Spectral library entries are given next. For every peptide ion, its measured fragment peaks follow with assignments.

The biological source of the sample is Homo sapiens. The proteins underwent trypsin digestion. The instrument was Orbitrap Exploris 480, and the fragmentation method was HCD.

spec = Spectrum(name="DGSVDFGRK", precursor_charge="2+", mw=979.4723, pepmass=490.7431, MZ=np.array([120.081, 129.102, 130.086, 136.076, 141.102, 145.061, 147.113, 149.045, 159.113, 167.055, 173.056, 175.119, 187.108, 214.082, 227.294, 227.302, 232.093, 233.091, 242.077, 260.088, 261.087, 276.167, 278.113, 286.187, 302.134, 311.669, 313.151, 331.161, 341.146, 347.204, 359.156, 360.235, 361.203, 375.130, 379.208, 395.713, 400.985, 401.985, 402.982, 404.719, 418.995, 419.995, 420.992, 424.225, 433.230, 456.172, 460.288, 472.733, 473.226, 474.183, 481.738, 494.236, 507.304, 588.347, 593.304, 604.320, 622.331, 702.390, 721.399, 799.404, 808.432, 816.431, 827.400, 852.385]), height=np.array([3, 7, 4, 40, 3, 10, 4, 8, 15, 6, 20, 3, 5, 6, 38, 4, 11, 7, 23, 38, 4, 6, 7, 3, 3, 6, 8, 3, 11, 14, 3, 13, 18, 3, 4, 6, 4, 13, 21, 21, 16, 34, 68, 5, 36, 3, 12, 5, 4, 3, 24, 12, 48, 6, 5, 7, 100, 20, 29, 4, 11, 8, 7, 4]), ion=["imm F", "y1-H2O", "y1-NH3", "", "", "a2", "y1", "", "int(SV-CO)", "", "b2", "", "int(SV)", "", "", "", "a3", "", "b3-H2O", "b3", "", "", "", "y2-NH3", "int(SVD)", "y5 2+", "", "a4", "b4-H2O", "", "b4", "y3", "y6 2+", "", "", "y7-H2O 2+", "", "", "", "y7 2+", "", "", "", "y8-H2O 2+", "y8 2+", "b5-H2O", "", "", "", "b5", "precursor-H2O 2+", "", "y4", "", "", "y5-H2O", "y5", "", "y6", "", "y7", "", "", ""])
Match probability: 99%